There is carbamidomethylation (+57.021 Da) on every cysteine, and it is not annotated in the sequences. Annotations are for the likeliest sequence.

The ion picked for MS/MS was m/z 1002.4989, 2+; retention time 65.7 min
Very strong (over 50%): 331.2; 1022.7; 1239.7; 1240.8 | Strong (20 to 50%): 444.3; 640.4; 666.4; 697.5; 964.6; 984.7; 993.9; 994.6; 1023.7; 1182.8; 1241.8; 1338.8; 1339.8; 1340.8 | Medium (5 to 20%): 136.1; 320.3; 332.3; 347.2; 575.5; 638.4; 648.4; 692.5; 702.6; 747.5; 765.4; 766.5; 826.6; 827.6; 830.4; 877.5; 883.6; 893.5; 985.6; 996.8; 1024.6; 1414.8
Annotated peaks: Imm-Y = 136.1, b3 = 320.3, y3 = 331.2, y4 = 444.3, a6 = 638.4, y6 = 640.4, b6-H2O = 648.4, b6 = 666.4, y7 = 697.5, b7-H2O = 747.5, b7 = 765.4, y8 = 826.6, y17-H2O++ = 883.6, prec-H2O++ = 993.9, y10 = 1022.7, y10 iso1 = 1023.7, y11 = 1182.8, y12 = 1239.7, y12 iso1 = 1240.8, y13 = 1338.8, y13 iso1 = 1339.8
Plausible peptides:
1. GYVSCVVGCPVEGPVLPSK, 99%
Formula: C88H142N22O27S2
Theoretical neutral mass: 2002.9856 Da
Matched intensity: 67%
Order not fixed by the main ion series: G1-V3, S4-V6, P10-V11, P14-V15, P17-K19

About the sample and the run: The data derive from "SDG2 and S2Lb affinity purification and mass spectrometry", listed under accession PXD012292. The sample analysed here came from Arabidopsis thaliana. Conditions of this sample: material: seedlings; time: 10 days old. Proteolysis: trypsin. What were the spectra measured on? Orbitrap Fusion. Fragments were measured at unit resolution, so match them within 0.5 m/z.